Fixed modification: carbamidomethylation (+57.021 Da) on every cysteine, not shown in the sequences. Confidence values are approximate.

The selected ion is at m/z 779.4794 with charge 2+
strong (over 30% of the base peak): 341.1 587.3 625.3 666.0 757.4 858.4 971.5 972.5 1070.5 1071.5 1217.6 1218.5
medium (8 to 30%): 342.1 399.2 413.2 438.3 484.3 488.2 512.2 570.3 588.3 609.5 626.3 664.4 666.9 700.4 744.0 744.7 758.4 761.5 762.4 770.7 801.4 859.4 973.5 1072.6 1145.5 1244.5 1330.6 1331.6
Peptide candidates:
#1 NILFVITK[+4.0251]PDVYK[+4.0251] 99%
Monoisotopic mass: 1556.9418 Da
Bonds covered: 9 of 12
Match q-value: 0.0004
Measured neutral mass: 1556.944 Da
Residues the ladder does not order: N1-I2, P9-D10, Y12-K13
Peak assignments: y(11)²⁺ 666.0, y(8) 971.5, y(7) 858.4, y(9) 1070.5, y(5) 625.3, y(8) isotope 972.5, y(10) 1217.6, y(10) isotope 1218.5, y(6) 757.4, y(9) isotope 1071.5, b(3) 341.1, b(5) 587.3, y(7) isotope 859.4, y(10)²⁺ 609.5, b(4) 488.2, precursor-H2O²⁺ 770.7, y(5) isotope 626.3, y(6) isotope 758.4, b(6) 700.4, y(11) 1330.6, b(10) 1145.5, b(5)-NH3 570.3, y(11) isotope 1331.6, b(7) 801.4, b(11) 1244.5, y(3) 413.2, b(5) isotope 588.3

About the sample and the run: In terms of species, the sample is from Homo sapiens. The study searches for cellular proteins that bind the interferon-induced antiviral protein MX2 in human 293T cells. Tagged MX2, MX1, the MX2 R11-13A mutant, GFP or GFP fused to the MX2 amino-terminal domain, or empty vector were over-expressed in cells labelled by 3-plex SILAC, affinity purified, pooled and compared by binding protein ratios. Proteins were digested with trypsin. The mass spectrometer used for acquisition was LTQ Orbitrap Velos. Fragment m/z values are accurate only to about 0.5.